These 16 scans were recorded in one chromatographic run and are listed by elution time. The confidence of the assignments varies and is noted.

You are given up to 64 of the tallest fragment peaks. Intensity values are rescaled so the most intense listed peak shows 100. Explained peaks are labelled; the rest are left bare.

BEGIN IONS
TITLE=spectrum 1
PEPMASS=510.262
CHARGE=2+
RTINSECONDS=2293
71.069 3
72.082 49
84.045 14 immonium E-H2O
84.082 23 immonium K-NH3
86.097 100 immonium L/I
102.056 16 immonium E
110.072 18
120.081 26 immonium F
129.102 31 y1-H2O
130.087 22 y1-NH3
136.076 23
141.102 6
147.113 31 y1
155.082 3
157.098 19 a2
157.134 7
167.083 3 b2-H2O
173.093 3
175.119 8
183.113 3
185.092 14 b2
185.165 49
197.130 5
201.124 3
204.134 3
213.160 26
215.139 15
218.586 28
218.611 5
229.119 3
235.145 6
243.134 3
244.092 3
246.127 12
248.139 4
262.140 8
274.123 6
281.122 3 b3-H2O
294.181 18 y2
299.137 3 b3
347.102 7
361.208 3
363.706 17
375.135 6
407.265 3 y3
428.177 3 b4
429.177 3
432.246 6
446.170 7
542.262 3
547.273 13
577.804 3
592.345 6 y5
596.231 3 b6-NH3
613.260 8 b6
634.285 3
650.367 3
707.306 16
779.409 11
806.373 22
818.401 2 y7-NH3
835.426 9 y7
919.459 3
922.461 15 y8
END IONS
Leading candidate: PSNEANIFK
ID confidence: 99%
Molecular formula: C45H70N12O15
Residues the ladder does not order: A5-N6

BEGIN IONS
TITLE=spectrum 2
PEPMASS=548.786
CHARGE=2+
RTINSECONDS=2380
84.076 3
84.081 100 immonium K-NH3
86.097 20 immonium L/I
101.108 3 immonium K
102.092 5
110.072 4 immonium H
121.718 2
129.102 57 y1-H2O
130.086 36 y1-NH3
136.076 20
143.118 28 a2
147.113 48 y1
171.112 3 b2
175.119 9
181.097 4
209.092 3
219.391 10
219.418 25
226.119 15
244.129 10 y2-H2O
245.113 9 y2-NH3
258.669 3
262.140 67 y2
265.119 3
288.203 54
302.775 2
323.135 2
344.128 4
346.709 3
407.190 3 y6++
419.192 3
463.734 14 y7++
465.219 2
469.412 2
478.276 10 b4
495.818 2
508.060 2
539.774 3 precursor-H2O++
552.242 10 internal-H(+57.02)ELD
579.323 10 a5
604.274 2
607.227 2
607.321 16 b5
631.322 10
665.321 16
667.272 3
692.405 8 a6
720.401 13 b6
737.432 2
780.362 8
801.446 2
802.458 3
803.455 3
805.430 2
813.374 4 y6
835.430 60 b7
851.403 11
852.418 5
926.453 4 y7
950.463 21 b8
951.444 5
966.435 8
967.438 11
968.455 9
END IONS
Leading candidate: GILH(+57.02)ELDDK
ID confidence: 75%
Competing matches: none of these (25%)

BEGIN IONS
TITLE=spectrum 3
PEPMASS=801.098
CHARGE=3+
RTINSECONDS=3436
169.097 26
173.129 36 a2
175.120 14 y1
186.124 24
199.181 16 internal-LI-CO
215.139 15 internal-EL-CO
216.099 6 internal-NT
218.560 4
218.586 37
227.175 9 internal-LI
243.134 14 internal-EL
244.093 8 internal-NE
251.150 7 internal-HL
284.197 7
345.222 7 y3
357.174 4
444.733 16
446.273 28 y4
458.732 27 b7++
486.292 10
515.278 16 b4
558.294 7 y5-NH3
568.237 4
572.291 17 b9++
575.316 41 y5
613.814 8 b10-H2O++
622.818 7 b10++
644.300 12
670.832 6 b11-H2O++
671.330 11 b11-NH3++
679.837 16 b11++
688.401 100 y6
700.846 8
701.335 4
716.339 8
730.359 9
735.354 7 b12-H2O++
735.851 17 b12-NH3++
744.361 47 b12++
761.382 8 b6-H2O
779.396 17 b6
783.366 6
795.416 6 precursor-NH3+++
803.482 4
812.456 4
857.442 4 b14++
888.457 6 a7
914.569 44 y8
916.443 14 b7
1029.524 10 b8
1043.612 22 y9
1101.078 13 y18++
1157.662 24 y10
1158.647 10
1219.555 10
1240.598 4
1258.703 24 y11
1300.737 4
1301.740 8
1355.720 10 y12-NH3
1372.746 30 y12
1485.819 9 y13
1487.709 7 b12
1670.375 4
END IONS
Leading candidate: SLK(+57.02)ETYHLNTNELILETAVR
ID confidence: 60%
Competing matches: SLKE(+57.02)TYHLNTNELILETAVR (10%); none of these (30%)

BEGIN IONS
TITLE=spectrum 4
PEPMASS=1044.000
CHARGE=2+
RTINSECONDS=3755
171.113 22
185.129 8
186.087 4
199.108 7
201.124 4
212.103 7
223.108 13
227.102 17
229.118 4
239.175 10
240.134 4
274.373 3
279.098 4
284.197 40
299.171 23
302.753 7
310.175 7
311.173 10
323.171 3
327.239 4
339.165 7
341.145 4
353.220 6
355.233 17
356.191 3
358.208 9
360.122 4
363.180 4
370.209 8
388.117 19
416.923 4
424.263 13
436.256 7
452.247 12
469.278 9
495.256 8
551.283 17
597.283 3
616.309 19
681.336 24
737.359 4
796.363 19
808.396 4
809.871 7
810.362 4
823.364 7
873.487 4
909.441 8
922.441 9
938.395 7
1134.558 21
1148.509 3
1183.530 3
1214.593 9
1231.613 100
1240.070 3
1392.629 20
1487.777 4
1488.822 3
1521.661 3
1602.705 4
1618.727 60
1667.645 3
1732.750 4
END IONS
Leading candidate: no peptide assigned

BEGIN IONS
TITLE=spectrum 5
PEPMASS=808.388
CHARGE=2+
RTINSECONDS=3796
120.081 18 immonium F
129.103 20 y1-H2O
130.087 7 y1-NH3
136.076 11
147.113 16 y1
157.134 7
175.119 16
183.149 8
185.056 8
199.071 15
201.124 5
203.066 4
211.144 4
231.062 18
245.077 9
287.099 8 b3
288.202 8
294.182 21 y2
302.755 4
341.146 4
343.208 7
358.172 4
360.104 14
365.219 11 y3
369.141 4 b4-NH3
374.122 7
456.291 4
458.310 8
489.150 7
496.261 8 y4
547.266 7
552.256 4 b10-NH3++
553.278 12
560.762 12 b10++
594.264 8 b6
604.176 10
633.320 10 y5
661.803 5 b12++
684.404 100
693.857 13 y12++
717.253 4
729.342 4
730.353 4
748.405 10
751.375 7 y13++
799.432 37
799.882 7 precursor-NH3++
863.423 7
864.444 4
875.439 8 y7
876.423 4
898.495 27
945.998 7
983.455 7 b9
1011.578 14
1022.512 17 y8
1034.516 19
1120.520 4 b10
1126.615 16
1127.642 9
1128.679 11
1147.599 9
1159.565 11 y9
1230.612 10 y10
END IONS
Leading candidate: NN(+0.98)GVAHFLEHMAFK
ID confidence: 95%
Molecular formula: C73H106N20O20S
Protein match: Mitochondrial-processing peptidase subunit beta (UQCR-C1, Q9VFF0)
Protein positions: 79-92
Residues the ladder does not order: L8-E9

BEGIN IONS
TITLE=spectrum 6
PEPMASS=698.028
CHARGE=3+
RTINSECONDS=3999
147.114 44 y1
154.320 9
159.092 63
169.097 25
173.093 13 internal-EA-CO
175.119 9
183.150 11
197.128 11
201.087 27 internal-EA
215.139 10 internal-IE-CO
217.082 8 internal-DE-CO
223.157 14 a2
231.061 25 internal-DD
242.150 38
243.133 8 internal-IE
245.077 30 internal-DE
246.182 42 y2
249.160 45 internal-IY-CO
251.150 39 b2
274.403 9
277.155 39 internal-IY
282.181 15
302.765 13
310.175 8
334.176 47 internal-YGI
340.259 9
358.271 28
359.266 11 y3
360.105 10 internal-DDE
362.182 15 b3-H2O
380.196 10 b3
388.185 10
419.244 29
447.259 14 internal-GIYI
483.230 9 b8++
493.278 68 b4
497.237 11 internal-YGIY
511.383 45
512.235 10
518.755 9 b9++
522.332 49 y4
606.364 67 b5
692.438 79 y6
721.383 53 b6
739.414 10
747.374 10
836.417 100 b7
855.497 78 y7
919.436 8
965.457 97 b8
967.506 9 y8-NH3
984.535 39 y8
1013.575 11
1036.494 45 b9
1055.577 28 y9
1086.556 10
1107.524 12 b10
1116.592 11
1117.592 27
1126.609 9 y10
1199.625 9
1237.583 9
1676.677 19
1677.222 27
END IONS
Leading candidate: HIELIDDEAAEYGIYIVK at M+1
ID confidence: 99%
Molecular formula: C96H147N21O31
Protein match: Hulk, isoform F (hlk, E1JGY6)
Protein positions: 1056-1073
Residues the ladder does not order: H1-I2, G13-I14

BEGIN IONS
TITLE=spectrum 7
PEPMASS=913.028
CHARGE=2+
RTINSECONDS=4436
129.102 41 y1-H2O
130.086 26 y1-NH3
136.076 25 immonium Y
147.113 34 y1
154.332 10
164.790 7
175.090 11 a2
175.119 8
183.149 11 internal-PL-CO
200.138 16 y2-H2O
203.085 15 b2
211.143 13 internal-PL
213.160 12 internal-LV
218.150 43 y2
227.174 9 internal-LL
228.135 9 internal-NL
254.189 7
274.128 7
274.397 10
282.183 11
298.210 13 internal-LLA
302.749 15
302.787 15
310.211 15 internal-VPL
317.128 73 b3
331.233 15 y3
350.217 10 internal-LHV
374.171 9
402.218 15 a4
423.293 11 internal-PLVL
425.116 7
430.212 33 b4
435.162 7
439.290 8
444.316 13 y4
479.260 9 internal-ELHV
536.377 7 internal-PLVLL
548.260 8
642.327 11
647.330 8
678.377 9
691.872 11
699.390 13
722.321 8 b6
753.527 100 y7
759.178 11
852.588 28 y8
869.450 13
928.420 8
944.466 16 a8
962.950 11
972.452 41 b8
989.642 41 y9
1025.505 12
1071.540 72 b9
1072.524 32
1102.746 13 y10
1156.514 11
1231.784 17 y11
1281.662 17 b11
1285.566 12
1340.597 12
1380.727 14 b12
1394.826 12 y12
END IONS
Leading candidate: AMNLYELHVPLVLLAK at M+1
ID confidence: 99%
Molecular formula: C86H142N20O21S
Protein match: RE12806p (SmydA-3, Q9VKN9)
Protein positions: 426-441
Residues the ladder does not order: A1-M2, P10-L11

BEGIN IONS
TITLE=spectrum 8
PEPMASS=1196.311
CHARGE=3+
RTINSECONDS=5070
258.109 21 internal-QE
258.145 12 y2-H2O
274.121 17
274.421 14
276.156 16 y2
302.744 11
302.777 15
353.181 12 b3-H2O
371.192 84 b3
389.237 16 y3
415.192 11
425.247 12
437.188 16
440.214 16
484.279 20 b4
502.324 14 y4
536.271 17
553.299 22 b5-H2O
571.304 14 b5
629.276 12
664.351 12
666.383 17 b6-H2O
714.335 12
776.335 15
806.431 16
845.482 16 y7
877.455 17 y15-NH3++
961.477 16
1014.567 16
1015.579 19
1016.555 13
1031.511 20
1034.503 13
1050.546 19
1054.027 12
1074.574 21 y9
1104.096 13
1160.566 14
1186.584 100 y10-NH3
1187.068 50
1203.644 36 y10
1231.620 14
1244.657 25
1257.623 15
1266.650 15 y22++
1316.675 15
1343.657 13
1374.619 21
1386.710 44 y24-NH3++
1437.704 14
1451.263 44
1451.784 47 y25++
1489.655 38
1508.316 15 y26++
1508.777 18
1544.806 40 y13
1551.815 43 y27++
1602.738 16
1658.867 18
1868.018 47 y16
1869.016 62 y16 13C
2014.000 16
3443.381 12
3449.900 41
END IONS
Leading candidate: LQELSILQ(+0.98)QDVLAHEPIINNLEQTSQQLIEK at M+1
ID confidence: 30%
Competing matches: LQELSILQQ(+0.98)DVLAHEPIINNLEQTSQQLIEK at M+1 (25%); LQELSILQQDVLAHEPIINNLEQTSQQLIEK at M+2 (20%); LQELSILQQDVLAHEPIIN(+0.98)NLEQTSQQLIEK at M+1 (5%); none of these (20%)
Protein match: Muscle-specific protein 300 kDa (Msp300, M9MRD1)
Protein positions: 3149-3179

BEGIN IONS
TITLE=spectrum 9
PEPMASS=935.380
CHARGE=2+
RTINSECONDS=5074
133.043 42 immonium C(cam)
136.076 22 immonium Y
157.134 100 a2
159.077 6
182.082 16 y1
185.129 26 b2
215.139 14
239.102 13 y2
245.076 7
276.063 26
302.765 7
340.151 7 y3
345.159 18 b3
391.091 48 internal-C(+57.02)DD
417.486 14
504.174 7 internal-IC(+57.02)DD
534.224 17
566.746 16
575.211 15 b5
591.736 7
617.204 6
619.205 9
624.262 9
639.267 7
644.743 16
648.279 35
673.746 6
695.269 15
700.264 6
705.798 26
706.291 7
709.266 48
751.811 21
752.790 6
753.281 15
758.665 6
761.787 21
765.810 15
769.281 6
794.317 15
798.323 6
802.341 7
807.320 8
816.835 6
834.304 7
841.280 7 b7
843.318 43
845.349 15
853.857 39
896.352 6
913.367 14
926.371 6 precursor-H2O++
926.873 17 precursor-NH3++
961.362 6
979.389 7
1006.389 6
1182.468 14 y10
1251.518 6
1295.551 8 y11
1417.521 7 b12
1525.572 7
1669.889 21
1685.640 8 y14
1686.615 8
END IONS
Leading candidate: AIC(+57.02)DDLDQTFAELTGY, carrying a calcium ion in place of two protons (+37.947 Da) at an undetermined site
ID confidence: 90%
Protein match: Tropomyosin-2 (Tm2, P09491)
Protein positions: 269-284

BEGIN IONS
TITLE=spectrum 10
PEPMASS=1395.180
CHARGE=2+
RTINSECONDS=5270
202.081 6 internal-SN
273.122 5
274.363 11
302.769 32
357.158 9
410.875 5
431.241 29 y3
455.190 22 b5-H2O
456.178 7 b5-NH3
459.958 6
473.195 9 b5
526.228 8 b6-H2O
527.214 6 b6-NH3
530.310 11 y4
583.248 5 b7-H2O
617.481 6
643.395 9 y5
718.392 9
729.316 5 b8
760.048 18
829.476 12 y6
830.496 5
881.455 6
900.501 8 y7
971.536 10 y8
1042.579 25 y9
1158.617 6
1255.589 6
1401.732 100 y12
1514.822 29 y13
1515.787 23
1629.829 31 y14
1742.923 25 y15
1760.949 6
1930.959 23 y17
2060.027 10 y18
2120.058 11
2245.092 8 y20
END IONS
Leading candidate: EASNAAGQEGMIDLPFDAAAWLVHFK at M+1
ID confidence: 99%
Molecular formula: C126H186N32O38S
Protein match: Small ribosomal subunit protein mS29 (mRpS29, Q9W253)
Protein positions: 161-186
Residues the ladder does not order: E1-A5, G7-Q8, G10-M11, P15-D17, H24-K26

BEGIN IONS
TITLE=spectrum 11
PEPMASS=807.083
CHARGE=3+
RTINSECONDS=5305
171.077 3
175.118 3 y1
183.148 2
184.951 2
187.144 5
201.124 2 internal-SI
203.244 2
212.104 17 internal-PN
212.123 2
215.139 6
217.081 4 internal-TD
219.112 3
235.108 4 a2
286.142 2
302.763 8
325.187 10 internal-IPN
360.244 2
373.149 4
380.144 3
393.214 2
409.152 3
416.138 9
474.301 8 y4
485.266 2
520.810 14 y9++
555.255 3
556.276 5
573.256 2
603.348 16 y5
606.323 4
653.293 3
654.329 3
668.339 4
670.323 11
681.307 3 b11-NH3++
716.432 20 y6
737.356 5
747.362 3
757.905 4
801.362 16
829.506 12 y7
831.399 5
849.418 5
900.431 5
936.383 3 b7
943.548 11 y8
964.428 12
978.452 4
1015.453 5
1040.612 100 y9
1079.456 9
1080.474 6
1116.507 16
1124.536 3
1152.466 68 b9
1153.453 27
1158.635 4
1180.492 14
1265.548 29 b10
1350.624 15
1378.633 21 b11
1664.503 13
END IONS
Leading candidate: DFLRDC(+57.02)ETDIIPNILESIVR at M+1
ID confidence: 99%
Molecular formula: C105H172N28O35S
Residues the ladder does not order: D1-E7, T8-D9, S17-V19

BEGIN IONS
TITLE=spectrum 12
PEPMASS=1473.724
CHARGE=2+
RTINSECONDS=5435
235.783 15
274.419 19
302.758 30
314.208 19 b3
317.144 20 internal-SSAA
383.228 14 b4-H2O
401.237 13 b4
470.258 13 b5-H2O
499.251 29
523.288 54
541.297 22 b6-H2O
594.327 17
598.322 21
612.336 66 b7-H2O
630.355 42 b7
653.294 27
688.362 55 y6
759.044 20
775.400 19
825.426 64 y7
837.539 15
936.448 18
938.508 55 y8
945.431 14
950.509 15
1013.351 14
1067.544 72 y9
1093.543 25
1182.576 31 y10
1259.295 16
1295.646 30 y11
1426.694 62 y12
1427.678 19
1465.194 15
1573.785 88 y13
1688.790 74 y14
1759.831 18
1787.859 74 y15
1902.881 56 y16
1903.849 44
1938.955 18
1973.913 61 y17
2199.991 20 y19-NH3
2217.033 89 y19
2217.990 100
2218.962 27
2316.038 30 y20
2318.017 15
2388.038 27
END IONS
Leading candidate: SIISSAAVNEADVDFMLDEIHRLGDDL at M+1
ID confidence: 95%
Molecular formula: C126H201N33O46S
Protein match: Glutamate decarboxylase (Gad1, P20228)
Protein positions: 484-510
Residues the ladder does not order: S1-I3, S5-A7, N9-E10, R22-L27

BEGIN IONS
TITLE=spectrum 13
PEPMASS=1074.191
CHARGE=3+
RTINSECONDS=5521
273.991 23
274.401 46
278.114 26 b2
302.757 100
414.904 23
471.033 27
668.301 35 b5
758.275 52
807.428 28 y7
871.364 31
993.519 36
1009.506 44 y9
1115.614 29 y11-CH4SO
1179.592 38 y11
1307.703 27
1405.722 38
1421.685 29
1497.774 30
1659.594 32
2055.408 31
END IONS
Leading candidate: YNLNYIALDGTIGC(+57.02)MVNGAGLAMATM(+15.99)DIIK at M+1
ID confidence: 40%
Competing matches: YNLNYIALDGTIGC(+57.02)MVN(+0.98)GAGLAMATM(+15.99)DIIK (15%); none of these (45%)

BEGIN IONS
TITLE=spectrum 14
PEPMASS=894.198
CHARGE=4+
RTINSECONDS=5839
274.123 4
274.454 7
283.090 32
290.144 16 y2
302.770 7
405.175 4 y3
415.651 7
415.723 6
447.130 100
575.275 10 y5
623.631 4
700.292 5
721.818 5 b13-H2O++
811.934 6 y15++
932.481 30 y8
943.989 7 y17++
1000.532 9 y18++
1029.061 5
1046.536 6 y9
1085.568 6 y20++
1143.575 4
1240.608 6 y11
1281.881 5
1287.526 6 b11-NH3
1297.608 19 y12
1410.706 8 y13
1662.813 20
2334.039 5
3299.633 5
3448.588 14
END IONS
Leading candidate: EGVNFSHDMWTVGLITYVLLGGHNPFLGIDDR at M+1
ID confidence: 80%
Competing matches: EGVN(+0.98)FSHDMWTVGLITYVLLGGHNPFLGIDDR (5%)
Protein match: Protein Obscurin (Obsc, A8DYP0)
Protein positions: 3357-3388

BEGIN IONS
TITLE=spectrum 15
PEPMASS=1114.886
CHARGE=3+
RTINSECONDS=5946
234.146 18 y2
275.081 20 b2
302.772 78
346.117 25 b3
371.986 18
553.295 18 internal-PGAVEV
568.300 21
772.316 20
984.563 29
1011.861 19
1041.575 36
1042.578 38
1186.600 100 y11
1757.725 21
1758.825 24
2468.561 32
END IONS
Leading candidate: NC(+57.02)AYFNPFGNLIALAGFGNLPGAVEVWDVSK at M+2
ID confidence: 15%
Competing matches: NC(+57.02)AYFNPFGN(+0.98)LIALAGFGNLPGAVEVWDVSK at M+1 (15%); NC(+57.02)AYFNPFGNLIALAGFGN(+0.98)LPGAVEVWDVSK at M+1 (15%); NC(+57.02)AYFN(+0.98)PFGNLIALAGFGNLPGAVEVWDVSK at M+1 (15%); none of these (40%)

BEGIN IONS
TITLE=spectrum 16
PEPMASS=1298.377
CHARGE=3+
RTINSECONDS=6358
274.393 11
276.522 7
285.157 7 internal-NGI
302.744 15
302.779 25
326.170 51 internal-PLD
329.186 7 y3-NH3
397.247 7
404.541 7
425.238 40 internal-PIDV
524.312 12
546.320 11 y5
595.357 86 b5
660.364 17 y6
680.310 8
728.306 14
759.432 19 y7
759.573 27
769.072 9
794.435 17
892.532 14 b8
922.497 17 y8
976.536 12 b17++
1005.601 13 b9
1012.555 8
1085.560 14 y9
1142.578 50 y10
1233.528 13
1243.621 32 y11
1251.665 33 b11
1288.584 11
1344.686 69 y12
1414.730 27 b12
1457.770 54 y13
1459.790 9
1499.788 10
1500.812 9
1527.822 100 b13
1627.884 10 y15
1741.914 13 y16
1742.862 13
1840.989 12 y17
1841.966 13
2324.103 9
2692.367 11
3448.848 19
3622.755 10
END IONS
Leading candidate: RLPLDPSIIMDYIPIDVVVNGIITTGYYVNSLQAK at M+2
ID confidence: 95%
Molecular formula: C179H288N42O52S
Protein match: Putative fatty acyl-CoA reductase CG8306 (CG8306, Q960W6)
Protein positions: 267-301
Residues the ladder does not order: R1-D5, P6-I8, M10-D11, P14-V17, G21-I22, S31-K35

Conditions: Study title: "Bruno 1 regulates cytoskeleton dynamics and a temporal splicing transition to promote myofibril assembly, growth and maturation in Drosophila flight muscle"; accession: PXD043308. In terms of species, the sample is from Drosophila melanogaster. Experimental condition: material: flight muscle. Protein digestion was performed with trypsin. The instrument in this experiment was Q Exactive HF; ions were fragmented by HCD.